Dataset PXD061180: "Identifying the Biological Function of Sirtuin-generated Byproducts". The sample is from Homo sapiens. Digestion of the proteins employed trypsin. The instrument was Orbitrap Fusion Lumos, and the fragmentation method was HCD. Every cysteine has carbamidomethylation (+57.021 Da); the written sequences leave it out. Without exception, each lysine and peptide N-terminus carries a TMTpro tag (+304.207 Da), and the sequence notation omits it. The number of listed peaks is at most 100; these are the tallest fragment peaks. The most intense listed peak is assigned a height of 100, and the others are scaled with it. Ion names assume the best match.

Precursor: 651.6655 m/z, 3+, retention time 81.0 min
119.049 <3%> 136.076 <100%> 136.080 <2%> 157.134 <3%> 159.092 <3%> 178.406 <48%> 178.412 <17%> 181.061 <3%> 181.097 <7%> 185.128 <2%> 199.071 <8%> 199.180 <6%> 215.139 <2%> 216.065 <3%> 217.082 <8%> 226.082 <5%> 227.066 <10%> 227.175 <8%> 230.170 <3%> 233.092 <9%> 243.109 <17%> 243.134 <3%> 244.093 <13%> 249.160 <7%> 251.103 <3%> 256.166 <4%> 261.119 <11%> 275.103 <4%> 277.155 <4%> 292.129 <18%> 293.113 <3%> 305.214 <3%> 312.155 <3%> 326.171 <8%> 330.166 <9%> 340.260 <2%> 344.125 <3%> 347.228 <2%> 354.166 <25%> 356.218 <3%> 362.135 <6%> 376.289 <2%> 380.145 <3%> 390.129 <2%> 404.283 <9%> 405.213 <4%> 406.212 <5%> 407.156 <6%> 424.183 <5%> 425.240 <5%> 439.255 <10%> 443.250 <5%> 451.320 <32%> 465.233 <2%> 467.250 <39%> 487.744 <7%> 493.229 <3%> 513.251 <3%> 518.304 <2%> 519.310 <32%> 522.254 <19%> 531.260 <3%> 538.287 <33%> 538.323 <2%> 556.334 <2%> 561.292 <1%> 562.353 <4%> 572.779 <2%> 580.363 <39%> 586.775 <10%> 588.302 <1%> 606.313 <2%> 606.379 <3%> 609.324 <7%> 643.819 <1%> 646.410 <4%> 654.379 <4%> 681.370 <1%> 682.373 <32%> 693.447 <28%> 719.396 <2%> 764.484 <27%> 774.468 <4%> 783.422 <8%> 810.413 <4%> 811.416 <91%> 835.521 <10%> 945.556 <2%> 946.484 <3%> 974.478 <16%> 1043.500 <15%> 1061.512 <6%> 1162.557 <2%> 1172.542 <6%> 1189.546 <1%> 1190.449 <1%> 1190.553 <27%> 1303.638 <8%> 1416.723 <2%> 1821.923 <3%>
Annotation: 261.12 (y2); 424.18 (y3); 404.28 (b1); 519.31 (b2); 682.37 (b3); 811.42 (b4); 974.48 (b5); 1061.51 (b6); 1190.55 (b7); 1303.64 (b8); 1416.72 (b9); 243.11 (y2-H2O); 244.09 (y2-NH3); 407.16 (y3-NH3); 1043.50 (b6-H2O); 1172.54 (b7-H2O); 376.29 (a1); 654.38 (a3); 783.42 (a4); 946.48 (a5); 1162.56 (a7); 312.16 (int. SEL-H2O); 330.17 (int. SEL); 340.26 (int. LLL); 356.22 (int. ELL); 362.14 (int. EYS-H2O); 380.15 (int. EYS); 405.21 (int. LYQ); 443.25 (int. SELL); 493.23 (int. YSEL); 136.08 (Y immonium); 305.21 (tag ion)
Interpretation: VDYEYSELLLYQN [99%]
PTMs: only the fixed ones; Formula: C84[13C]7H134N16[15N]2O29; Theoretical neutral mass: 1951.9740 Da; Intensity explained: 45%; Cleavages seen: 11 of 12; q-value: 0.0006; From protein: N-alpha-acetyltransferase 15, NatA auxiliary subunit (NAA15, Q9BXJ9); Precursor neutral mass: 1951.975 Da; Order taken from the database: Q12-N13